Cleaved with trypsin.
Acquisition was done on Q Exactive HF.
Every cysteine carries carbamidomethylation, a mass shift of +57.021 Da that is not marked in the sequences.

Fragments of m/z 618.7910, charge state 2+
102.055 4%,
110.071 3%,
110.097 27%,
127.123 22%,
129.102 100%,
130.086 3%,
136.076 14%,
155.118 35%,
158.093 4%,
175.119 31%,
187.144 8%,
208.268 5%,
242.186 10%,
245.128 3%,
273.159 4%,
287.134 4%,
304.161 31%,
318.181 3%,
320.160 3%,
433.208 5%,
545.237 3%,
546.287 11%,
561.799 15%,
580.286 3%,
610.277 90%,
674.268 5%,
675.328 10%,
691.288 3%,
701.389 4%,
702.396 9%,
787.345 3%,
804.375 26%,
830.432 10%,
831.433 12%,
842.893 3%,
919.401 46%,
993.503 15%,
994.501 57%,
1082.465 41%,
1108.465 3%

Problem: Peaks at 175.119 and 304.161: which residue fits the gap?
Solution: Spacing 129.042 -> glutamate (E), residue mass 129.043.

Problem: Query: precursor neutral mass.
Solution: By the relation M = (m/z − 1.00728) × 2, M is 1235.567 Da.

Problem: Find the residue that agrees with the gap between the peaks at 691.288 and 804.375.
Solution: Here the gap is 113.087, a match for leucine or isoleucine (L/I) with its residue mass of 113.084.

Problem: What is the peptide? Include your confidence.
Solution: [Delta:H(2)C(2)]-KYDEELEER
Match confidence: highly likely, 90%

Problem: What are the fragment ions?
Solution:
| m/z | ion |
|---|---|
| 102.055 | imm. E |
| 127.123 | a1 |
| 136.076 | imm. Y |
| 155.118 | b1 |
| 158.093 | y1-NH3 |
| 175.119 | y1 |
| 287.134 | y2-NH3 |
| 304.161 | y2 |
| 318.181 | b2 |
| 433.208 | b3 |
| 546.287 | y4 |
| 610.277 | p-NH3^2 |
| 674.268 | b5-NH3 |
| 675.328 | y5 |
| 691.288 | b5 |
| 787.345 | b6-NH3 |
| 804.375 | b6 |
| 919.401 | y7 |
| 1082.465 | y8 |